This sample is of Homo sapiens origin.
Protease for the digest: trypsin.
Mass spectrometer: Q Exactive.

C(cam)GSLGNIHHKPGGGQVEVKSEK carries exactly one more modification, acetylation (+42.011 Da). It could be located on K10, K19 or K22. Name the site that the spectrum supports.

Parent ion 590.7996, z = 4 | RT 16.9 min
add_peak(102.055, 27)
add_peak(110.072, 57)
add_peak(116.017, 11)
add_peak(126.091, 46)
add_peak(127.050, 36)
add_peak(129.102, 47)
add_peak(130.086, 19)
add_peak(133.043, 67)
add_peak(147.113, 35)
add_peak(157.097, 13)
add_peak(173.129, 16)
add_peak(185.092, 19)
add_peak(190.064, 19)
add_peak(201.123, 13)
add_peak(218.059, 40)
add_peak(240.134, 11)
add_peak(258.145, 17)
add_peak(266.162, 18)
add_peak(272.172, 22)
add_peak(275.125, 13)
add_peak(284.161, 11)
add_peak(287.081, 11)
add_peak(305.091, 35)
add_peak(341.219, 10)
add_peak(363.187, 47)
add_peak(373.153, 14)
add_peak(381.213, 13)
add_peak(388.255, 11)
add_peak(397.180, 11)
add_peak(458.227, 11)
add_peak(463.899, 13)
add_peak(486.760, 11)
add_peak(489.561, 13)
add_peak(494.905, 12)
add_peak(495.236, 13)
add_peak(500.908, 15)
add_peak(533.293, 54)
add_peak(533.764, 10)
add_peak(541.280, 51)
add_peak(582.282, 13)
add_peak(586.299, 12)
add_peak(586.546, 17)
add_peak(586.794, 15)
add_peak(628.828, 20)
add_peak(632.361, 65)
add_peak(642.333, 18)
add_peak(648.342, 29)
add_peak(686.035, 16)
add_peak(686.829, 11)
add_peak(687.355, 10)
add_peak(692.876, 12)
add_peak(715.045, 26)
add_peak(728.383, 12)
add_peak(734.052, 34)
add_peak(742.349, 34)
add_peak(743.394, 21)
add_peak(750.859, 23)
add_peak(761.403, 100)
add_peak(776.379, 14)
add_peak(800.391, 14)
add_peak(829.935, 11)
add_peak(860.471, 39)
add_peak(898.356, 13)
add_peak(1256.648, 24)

K19 is the modified position, so the peptide reads C(cam)GSLGNIHHKPGGGQVEVK(ac)SEK. Ion(s) y1 at 147.113 and y3 at 363.187: match for K19, no match for K22. y4 at 533.293, y5 at 632.361 and y7 at 860.471 can be matched with the modification on K19, but not with it on K10.

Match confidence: good
Identified fragments:
102.055,immonium E
110.072,immonium H
126.091,immonium K(ac)-17
129.102,y1-18
130.086,y1-17
133.043,a1
147.113,y1
173.129,SL-28 internal
190.064,a2
201.123,SL internal
218.059,b2
258.145,y2-18
266.162,HK internal
275.125,HH internal
287.081,b3-18
305.091,b3
363.187,y3
397.180,PGGGQ internal
458.227,b14^3
500.908,b15^3
533.293,y4
586.299,precursor-18^4
586.546,precursor-17^4
586.794,precursor-17^4 M+1
628.828,y12^2
632.361,y5
648.342,y18^3
686.035,y19^3
686.829,b14^2
692.876,y13^2
715.045,y20^3
734.052,y21^3
742.349,b15-17^2
743.394,y6-18
750.859,b15^2
761.403,y6
800.391,b16^2
829.935,y15^2
860.471,y7
1256.648,y12